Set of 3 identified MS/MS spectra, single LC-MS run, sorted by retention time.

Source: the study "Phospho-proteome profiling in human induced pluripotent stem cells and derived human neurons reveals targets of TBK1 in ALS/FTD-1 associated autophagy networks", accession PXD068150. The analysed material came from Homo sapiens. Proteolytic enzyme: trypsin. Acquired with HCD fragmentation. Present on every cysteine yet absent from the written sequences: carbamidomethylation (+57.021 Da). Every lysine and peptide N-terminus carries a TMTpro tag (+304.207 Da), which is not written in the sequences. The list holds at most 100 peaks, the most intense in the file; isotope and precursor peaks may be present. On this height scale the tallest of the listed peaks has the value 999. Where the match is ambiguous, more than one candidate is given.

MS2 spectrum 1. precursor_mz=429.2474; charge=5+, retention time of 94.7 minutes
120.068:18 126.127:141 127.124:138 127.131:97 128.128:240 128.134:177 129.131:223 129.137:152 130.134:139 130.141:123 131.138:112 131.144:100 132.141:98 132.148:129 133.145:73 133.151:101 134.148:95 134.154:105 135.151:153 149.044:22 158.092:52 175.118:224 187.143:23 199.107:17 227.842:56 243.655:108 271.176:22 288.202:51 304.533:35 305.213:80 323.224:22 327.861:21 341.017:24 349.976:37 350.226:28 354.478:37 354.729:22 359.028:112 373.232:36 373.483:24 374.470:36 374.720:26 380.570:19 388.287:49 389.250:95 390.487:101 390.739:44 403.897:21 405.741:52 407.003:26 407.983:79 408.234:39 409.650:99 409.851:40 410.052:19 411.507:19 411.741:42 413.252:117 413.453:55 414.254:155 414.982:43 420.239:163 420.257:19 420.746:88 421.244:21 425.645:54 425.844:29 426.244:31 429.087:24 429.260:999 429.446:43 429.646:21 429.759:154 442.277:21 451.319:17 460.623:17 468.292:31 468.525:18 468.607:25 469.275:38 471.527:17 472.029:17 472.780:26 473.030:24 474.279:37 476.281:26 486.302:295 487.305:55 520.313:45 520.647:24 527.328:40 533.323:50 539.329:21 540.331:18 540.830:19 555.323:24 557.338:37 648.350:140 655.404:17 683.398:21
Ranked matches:
#1 DLDKPRRS(ph)PTLR | 0.99
Mods: phosphorylation on S8; Calculated monoisotopic mass: 2141.1967 Da; From protein: Pre-mRNA-splicing factor 38A (PRPF38A, Q8NAV1); Residues: 219-230; Observed mass: 2141.201 Da
Fragment annotation: 126.127 reporter | 127.124 reporter | 127.131 reporter | 128.128 reporter | 128.134 reporter | 129.131 reporter | 129.137 reporter | 130.134 reporter | 130.141 reporter | 131.138 reporter | 131.144 reporter | 132.141 reporter | 132.148 reporter | 133.145 reporter | 133.151 reporter | 134.148 reporter | 134.154 reporter | 135.151 reporter | 158.092 y1-NH3 | 175.118 y1 | 243.655 y4^2+ | 271.176 y2-NH3 | 288.202 y2 | 305.213 intact tag | 389.250 y3 | 409.650 p-H3PO4^5+ | 409.851 p-H3PO4^5+ isotope | 410.052 p-H3PO4^5+ 2nd isotope | 420.239 b1 | 421.244 b1 isotope | 425.645 p-H2O^5+ | 425.844 p-NH3^5+ | 468.292 y4-H2O | 469.275 y4-NH3 | 486.302 y4 | 487.305 y4 isotope | 533.323 b2 | 540.830 b4^2+ | 555.323 y5-H3PO4 | 648.350 b3

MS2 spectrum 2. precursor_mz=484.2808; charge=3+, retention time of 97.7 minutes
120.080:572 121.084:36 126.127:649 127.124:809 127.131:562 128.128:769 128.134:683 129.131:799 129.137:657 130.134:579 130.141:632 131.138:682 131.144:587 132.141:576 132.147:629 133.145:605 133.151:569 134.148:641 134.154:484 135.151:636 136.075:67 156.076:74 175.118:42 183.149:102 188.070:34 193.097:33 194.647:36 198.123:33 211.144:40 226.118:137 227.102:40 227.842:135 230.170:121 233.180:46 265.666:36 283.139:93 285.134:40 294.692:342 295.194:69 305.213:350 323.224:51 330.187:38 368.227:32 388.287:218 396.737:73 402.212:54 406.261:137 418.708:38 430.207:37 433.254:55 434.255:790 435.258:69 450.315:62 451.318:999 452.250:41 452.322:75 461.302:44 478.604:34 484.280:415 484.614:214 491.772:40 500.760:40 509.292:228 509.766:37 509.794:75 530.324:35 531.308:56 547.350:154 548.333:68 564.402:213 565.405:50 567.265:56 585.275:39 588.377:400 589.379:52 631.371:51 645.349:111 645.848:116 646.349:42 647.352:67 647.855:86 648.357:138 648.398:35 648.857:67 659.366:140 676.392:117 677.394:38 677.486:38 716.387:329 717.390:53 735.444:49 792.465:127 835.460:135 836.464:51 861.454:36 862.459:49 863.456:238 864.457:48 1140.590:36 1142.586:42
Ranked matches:
#1 EPQGFHK | 0.99
Mods: only the fixed ones; Calculated monoisotopic mass: 1449.8225 Da; From protein: Cation-independent mannose-6-phosphate receptor (IGF2R, P11717); Residues: 1287-1293; Observed mass: 1449.821 Da
Fragment annotation: 120.080 immonium F | 121.084 immonium F isotope | 126.127 reporter | 127.124 reporter | 127.131 reporter | 128.128 reporter | 128.134 reporter | 129.131 reporter | 129.137 reporter | 130.134 reporter | 130.141 reporter | 131.138 reporter | 131.144 reporter | 132.141 reporter | 132.147 reporter | 133.145 reporter | 133.151 reporter | 134.148 reporter | 134.154 reporter | 135.151 reporter | 198.123 PQ-CO internal | 226.118 PQ internal | 283.139 PQG internal | 285.134 FH internal | 294.692 y2^2+ | 295.194 y2^2+ isotope | 305.213 intact tag | 368.227 y3^2+ | 396.737 y4^2+ | 406.261 a1 | 430.207 PQGF internal | 434.255 b1 | 435.258 b1 isotope | 451.318 y1 | 452.250 y5-NH3^2+ | 452.322 y1 isotope | 478.604 p-NH3^3+ | 484.280 p^3+ | 484.614 p^3+ isotope | 500.760 b6^2+ | 509.292 y6^2+ | 509.794 y6^2+ isotope | 531.308 b2 | 567.265 PQGFH internal | 588.377 y2 | 589.379 y2 isotope | 631.371 a3 | 659.366 b3 | 716.387 b4 | 717.390 b4 isotope | 735.444 y3 | 792.465 y4 | 835.460 a5 | 836.464 a5 isotope | 863.456 b5 | 864.457 b5 isotope

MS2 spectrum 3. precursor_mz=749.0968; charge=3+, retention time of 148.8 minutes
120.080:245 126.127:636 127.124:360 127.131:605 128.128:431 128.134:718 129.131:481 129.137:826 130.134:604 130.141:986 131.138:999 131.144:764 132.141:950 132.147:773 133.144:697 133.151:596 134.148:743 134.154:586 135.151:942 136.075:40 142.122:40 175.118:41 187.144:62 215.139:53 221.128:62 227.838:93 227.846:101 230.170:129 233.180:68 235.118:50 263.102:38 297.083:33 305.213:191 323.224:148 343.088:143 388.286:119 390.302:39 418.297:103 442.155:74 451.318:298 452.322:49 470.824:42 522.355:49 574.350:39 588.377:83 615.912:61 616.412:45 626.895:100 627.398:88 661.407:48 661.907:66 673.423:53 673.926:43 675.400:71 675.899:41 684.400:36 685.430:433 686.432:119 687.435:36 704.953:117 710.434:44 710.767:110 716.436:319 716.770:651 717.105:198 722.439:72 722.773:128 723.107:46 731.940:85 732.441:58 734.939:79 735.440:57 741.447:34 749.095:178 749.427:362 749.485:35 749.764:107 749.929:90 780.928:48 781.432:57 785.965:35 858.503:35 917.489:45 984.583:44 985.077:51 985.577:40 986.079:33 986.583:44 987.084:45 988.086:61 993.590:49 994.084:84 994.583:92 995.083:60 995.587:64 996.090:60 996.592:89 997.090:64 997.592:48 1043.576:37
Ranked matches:
#1 LSS(ph)LDDKIPHK | 0.95
Mods: phosphorylation on S3; Calculated monoisotopic mass: 2244.2701 Da; From protein: Dual specificity testis-specific protein kinase 2 (TESK2, Q96S53); Residues: 344-354; Observed mass: 2244.269 Da
Fragment annotation: 126.127 reporter | 127.124 reporter | 127.131 reporter | 128.128 reporter | 128.134 reporter | 129.131 reporter | 129.137 reporter | 130.134 reporter | 130.141 reporter | 131.138 reporter | 131.144 reporter | 132.141 reporter | 132.147 reporter | 133.144 reporter | 133.151 reporter | 134.148 reporter | 134.154 reporter | 135.151 reporter | 305.213 intact tag | 390.302 a1 | 418.297 b1 | 451.318 y1 | 452.322 y1 isotope | 574.350 b3-H3PO4 | 588.377 y2 | 615.912 y5^2+ | 616.412 y5^2+ isotope | 673.423 y6^2+ | 673.926 y6^2+ isotope | 675.400 b7-H3PO4^2+ | 675.899 b7-H3PO4^2+ isotope | 685.430 y3 | 686.432 y3 isotope | 687.435 y3 2nd isotope | 716.436 p-H3PO4^3+ | 716.770 p-H3PO4^3+ isotope | 717.105 p-H3PO4^3+ 2nd isotope | 731.940 b8-H3PO4^2+ | 732.441 b8-H3PO4^2+ isotope | 749.095 p^3+ | 749.427 p^3+ isotope | 749.764 p^3+ 2nd isotope | 780.928 b8^2+ | 781.432 b8^2+ isotope | 917.489 b6-H3PO4